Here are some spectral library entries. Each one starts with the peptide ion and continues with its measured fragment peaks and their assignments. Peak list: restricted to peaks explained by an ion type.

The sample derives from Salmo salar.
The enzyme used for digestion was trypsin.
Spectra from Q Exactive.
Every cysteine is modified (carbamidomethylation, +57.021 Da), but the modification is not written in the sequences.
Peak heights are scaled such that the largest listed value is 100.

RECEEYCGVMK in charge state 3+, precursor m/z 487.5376
218.059 17 internal CG
260.142 6 y2-H2O
278.153 50 y2
286.150 33 b2
317.127 64 internal CGV
381.123 18 internal YCG
418.187 23 a3
428.170 6 b3-H2O
434.244 46 y4
446.181 67 b3
547.228 43 a4
575.225 81 b4
594.272 53 y5
676.267 45 a5
686.260 7 b5-H2O
704.266 100 b5
757.335 45 y6
839.335 13 a6
867.325 8 b6
Confidence: 99%

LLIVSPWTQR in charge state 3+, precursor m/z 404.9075
159.091 56 imm. W
175.119 46 y1
185.165 35 internal IV-CO
199.180 100 a2
213.159 19 internal IV
227.175 69 b2
230.113 13 internal TQ
256.144 17 internal PW-CO
282.181 17 internal IVS-H2O
284.138 24 internal PW
300.191 13 internal IVS
303.177 25 y2
335.176 12 y5-H2O(2+)
340.259 15 b3
344.181 15 y5(2+)
387.199 12 y3-NH3
413.274 8 internal LIVS
439.327 2 b4
526.360 4 b5
572.293 14 y4-H2O
590.304 60 y4
669.344 13 y5-H2O
687.356 33 y5
756.375 15 y6-H2O
774.387 36 y6
855.442 6 y7-H2O
873.456 19 y7
Confidence: 99%

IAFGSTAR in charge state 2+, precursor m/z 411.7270
157.133 38 a2
175.119 27 y1
185.128 27 b2
330.177 4 y3-NH3
347.203 5 y3
434.235 15 y4
474.231 5 y5-NH3
491.256 58 y5
620.311 5 y6-H2O
621.299 7 y6-NH3
638.324 100 y6
709.362 58 y7
Confidence: 99%

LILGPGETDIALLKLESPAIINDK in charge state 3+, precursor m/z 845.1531
155.081 12 internal GP
199.180 100 a2
227.175 70 b2
262.139 10 y2
284.124 13 internal PGE
376.183 29 y3
385.172 11 internal PGET
489.266 35 y4
500.196 16 internal PGETD
602.348 12 y5
770.440 38 y7
857.473 26 y8
986.514 26 y9
1069.091 10 y20(2+)
1069.601 18 y20(2+)+i
1099.598 31 y10
1227.692 26 y11
1340.773 14 y12
1453.857 12 y13
Confidence: 99%